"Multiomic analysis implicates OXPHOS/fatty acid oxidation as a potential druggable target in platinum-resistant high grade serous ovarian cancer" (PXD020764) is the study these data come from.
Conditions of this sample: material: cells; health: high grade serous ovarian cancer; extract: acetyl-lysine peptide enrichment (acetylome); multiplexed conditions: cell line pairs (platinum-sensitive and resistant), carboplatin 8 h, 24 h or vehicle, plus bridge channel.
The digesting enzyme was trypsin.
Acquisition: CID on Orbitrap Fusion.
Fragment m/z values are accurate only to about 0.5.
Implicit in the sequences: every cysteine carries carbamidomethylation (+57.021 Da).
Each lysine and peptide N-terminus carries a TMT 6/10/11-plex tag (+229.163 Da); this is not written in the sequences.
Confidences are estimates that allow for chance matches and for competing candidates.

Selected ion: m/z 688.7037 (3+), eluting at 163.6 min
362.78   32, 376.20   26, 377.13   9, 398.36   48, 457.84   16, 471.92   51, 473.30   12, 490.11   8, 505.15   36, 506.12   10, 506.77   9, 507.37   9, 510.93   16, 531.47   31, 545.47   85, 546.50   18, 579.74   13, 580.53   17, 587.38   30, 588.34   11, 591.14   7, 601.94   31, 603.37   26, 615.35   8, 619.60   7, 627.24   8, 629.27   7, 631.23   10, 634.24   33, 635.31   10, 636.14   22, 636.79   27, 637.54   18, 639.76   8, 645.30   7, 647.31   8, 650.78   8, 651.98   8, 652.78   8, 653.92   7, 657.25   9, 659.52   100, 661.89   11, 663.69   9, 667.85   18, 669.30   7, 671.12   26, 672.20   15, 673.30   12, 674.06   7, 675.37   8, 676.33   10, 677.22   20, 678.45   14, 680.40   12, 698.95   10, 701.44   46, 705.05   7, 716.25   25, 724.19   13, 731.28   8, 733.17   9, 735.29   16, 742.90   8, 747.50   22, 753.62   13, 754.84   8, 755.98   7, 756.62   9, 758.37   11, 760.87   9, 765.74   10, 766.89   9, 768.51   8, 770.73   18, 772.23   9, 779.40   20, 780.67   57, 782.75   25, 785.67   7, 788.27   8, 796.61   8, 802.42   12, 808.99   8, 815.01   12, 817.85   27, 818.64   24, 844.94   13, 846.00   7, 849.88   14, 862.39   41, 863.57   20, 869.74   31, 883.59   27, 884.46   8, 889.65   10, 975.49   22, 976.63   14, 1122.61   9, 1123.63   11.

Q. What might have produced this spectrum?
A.
* PFLHAFFIDLEGCIR (99%)

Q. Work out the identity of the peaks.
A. b9^2 (659.52); b7^2 (545.47); b11^2 (780.67); b6^2 (471.92); b5^2 (398.36); y7 (862.39); y4 (505.15); y5 (634.24); b4^2 (362.78); y14^2 (869.74); b8^2 (601.94); b3 (587.38); y11^2 (671.12); y6 (747.50); y8 (975.49); y7 M+1 (863.57); y8 M+1 (976.63); b3 M+1 (588.34); y4 M+1 (506.12); y9 (1122.61); b12^2 (808.99)

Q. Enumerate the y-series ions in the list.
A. y4, y5, y6, y7, y8, y9, y11 and y14.

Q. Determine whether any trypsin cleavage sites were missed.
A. Zero missed sites.

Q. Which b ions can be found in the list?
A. b3, b4, b5, b6, b7, b8, b9, b11 and b12.